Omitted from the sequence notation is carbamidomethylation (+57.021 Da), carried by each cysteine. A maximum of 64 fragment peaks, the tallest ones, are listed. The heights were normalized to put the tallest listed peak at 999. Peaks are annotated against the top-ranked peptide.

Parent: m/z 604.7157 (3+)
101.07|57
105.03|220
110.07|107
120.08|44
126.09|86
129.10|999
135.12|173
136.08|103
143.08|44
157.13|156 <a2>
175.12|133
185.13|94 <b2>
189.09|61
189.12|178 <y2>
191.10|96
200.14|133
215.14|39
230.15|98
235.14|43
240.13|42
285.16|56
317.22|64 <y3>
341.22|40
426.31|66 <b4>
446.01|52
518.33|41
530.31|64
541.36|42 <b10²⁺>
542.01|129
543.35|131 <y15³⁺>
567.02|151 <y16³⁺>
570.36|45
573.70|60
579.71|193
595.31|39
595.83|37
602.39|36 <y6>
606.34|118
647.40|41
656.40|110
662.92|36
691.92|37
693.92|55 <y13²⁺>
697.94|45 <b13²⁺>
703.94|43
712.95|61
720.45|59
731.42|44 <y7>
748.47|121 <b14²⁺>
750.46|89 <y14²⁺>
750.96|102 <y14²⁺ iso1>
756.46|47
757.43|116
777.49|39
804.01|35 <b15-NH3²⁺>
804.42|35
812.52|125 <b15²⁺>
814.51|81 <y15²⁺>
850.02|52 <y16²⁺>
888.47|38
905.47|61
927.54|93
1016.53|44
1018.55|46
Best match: IAKLEKAKAKELATKLG, probability 99%
Mods: none
Formula: C82H150N22O23
Error: +0.5 ppm
Protein match: Large ribosomal subunit protein eL8 (RPL7A, P62424)
Residues: 250-266
Organism: Homo sapiens
Precursor neutral mass: 1811.125 Da
Residues the ladder does not order: E5-K10, L12-A13, L16-G17

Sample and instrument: The analysed material came from Homo sapiens. Fragmentation type: HCD.